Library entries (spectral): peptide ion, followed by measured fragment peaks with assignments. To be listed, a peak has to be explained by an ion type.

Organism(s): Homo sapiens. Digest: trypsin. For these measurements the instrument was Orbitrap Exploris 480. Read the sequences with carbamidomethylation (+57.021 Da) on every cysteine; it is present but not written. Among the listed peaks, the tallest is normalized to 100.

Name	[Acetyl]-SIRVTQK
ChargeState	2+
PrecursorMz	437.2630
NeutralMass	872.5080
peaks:
mz:101.071 ab:26 immonium Q
mz:102.056 ab:14 a1
mz:129.103 ab:100 y1-H2O
mz:130.051 ab:12 b1
mz:130.087 ab:33 y1-NH3
mz:147.113 ab:58 y1
mz:257.161 ab:11 y2-H2O
mz:258.146 ab:17 y2-NH3
mz:399.236 ab:22 b3
mz:428.751 ab:46 parent-NH3^2
mz:498.308 ab:16 b4
mz:581.343 ab:24 b5-H2O
mz:599.353 ab:65 b5
mz:614.369 ab:12 y5-NH3
mz:699.418 ab:17 a6
mz:727.414 ab:81 b6
ID confidence: almost certain, 99%